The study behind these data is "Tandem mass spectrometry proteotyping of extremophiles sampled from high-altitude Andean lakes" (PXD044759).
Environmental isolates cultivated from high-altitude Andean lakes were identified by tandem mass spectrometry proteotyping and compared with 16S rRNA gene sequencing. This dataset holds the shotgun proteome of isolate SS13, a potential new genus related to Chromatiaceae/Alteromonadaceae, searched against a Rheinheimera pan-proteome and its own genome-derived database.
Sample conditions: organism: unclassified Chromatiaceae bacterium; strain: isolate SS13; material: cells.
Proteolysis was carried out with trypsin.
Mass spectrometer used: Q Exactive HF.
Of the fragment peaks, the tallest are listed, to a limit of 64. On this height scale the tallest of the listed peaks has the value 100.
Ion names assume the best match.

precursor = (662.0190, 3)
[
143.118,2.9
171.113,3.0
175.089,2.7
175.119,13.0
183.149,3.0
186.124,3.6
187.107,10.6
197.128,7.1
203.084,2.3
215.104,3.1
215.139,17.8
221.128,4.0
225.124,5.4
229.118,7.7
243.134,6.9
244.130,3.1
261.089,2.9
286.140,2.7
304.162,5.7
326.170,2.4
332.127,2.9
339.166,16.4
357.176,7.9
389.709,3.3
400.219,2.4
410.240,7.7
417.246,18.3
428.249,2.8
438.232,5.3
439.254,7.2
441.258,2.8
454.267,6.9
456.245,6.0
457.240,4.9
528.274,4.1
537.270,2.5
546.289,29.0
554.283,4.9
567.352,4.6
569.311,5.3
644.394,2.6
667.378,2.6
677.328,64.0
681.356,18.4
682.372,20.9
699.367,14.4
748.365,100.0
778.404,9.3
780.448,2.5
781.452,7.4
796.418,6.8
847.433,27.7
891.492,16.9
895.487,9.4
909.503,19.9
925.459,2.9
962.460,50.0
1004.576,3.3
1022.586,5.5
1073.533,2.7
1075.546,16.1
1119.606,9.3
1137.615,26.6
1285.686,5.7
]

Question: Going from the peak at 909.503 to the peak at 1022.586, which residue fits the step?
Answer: The residue matching the gap of 113.083 is leucine or isoleucine (L/I), residue mass 113.084.

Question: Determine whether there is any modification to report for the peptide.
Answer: No, none.

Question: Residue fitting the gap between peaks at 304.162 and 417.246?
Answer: The difference is 113.084, which corresponds to leucine or isoleucine (L/I), residue mass 113.084.

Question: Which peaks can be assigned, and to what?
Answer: 175.119 [y1 +R], 304.162 [y2 +E], 417.246 [y3 +L], 546.289 [y4 +E], 677.328 [y5 +M], 339.166 [y5^2], 748.365 [y6 +A], 847.433 [y7 +V], 962.460 [y8 +D], 1075.546 [y9 +L], 1285.686 [y11 +PL], 243.134 [b2 +EL], 357.176 [b3 +N], 456.245 [b4 +V], 699.367 [b6 +KD], 796.418 [b7 +P], 909.503 [b8 +L], 1022.586 [b9 +L], 1137.615 [b10 +D], 569.311 [b10^2], 400.219 [y3-NH3], 528.274 [y4-H2O], 225.124 [b2-H2O], 438.232 [b4-H2O], 681.356 [b6-H2O], 778.404 [b7-H2O], 389.709 [b7-H2O^2], 891.492 [b8-H2O], 1004.576 [b9-H2O], 1119.606 [b10-H2O], 215.139 [a2], 428.249 [a4], 143.118 [int. VA-CO], 171.113 [int. VA], 175.089 [int. AM-CO], 187.107 [int. DV-CO], 203.084 [int. AM], 215.104 [int. DV], 229.118 [int. LD], 244.130 [int. KD], 261.089 [int. ME], 286.140 [int. DVA], 326.170 [int. DPL], 332.127 [int. AME], 439.254 [int. DPLL], 454.267 [int. KDPL], 457.240 [int. NVKD]

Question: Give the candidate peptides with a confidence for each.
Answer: ELNVKDPLLDVAMELER (almost certain)

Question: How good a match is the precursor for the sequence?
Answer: Calculated m/z: 662.0188; error: +0.2 ppm.

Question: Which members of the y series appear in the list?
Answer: y1, y2, y3, y4, y5, y6, y7, y8, y9 and y11.

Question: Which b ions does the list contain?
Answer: b2, b3, b4, b6, b7, b8, b9 and b10.

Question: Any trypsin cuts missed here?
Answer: 1, on the C-terminal side of K5.